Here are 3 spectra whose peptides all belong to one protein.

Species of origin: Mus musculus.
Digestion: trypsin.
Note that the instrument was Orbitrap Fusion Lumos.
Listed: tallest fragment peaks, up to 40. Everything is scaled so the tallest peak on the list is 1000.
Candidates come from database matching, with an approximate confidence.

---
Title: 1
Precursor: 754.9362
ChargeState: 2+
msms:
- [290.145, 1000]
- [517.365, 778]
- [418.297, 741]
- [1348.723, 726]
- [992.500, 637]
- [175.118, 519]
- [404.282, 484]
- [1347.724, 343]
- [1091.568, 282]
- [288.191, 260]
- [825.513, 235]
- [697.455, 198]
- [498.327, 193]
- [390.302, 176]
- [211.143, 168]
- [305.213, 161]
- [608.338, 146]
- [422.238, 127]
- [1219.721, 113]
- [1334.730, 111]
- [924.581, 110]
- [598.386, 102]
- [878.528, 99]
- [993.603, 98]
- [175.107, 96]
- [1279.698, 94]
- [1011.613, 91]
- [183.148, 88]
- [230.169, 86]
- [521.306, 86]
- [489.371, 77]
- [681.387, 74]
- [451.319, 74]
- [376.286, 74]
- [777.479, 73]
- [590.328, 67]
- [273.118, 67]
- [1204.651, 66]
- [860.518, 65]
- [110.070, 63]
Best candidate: [TMTpro]-LVPYTLLDDR
Certainty: near certain
Peak labels: 175.12: y1, 290.15: y2, 992.50: y8, 1091.57: y9, 418.30: b1, 517.37: b2, 777.48: b4, 878.53: b5, 1219.72: b8, 273.12: y2-NH3, 860.52: b5-H2O, 390.30: a1, 489.37: a2, 305.21: whole tag

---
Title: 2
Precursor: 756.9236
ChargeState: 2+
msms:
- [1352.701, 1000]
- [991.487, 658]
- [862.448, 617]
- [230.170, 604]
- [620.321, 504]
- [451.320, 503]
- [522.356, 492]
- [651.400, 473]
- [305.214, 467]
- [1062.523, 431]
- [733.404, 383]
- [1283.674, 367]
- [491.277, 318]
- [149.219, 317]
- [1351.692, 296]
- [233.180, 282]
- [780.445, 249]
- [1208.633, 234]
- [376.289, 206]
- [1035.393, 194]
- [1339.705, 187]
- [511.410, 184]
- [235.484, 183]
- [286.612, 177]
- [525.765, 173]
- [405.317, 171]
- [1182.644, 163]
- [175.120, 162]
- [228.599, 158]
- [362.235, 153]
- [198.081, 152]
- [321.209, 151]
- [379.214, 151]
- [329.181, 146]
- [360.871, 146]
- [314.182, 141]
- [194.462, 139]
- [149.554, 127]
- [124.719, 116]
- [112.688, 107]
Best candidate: [TMTpro]-LEGEEEAK[TMTpro]
Certainty: very likely
Peak labels: 451.32: y1, 522.36: y2, 651.40: y3, 780.45: y4, 733.40: b4, 862.45: b5, 991.49: b6, 1062.52: b7, 305.21: whole tag

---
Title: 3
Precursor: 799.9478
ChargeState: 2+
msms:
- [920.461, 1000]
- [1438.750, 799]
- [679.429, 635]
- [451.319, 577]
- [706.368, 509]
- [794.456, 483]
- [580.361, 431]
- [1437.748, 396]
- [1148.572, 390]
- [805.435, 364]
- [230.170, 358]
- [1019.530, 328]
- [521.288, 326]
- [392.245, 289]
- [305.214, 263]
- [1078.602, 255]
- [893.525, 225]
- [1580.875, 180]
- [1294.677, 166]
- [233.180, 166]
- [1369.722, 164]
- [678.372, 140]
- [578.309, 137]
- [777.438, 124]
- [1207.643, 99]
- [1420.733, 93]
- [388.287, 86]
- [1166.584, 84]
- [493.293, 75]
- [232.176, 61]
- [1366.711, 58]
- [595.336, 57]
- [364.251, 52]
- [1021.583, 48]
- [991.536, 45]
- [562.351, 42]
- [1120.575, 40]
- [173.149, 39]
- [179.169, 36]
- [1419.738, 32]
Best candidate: [TMTpro]-SEGQVDVEK[TMTpro]
Certainty: near certain
Peak labels: 451.32: y1, 580.36: y2, 679.43: y3, 794.46: y4, 893.53: y5, 1021.58: y6, 1078.60: y7, 1207.64: y8, 392.25: b1, 521.29: b2, 578.31: b3, 706.37: b4, 805.44: b5, 920.46: b6, 1019.53: b7, 1148.57: b8, 562.35: y2-H2O, 364.25: a1, 493.29: a2, 678.37: a4, 777.44: a5, 991.54: a7, 1120.58: a8, 305.21: whole tag

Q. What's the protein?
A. Ryanodine receptor 2 (Ryr2, E9Q401).